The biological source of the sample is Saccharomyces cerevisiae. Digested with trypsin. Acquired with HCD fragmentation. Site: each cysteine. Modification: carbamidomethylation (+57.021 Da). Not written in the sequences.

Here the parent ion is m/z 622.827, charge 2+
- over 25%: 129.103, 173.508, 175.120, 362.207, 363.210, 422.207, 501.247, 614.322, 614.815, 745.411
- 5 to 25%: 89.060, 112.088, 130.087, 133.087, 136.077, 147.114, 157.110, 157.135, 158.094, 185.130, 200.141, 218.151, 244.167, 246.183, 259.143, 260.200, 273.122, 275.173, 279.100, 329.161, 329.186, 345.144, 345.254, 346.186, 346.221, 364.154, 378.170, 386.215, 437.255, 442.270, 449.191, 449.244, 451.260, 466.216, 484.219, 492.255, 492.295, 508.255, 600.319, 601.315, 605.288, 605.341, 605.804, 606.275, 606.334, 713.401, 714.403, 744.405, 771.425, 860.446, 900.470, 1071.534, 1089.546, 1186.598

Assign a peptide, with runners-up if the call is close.
RTQDVLGENGR
Confidence in the match: 99%

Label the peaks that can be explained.
imm. R-NH3 112.088
y1-H2O 157.110
y1-NH3 158.094
y1 175.120
y3-NH3 329.161
y3 346.186
b3 386.215
b4-NH3 484.219
b4 501.247
b5 600.319
b6 713.401
y7 744.405

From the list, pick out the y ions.
y1, y3 and y7.

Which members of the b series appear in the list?
b3, b4, b5 and b6.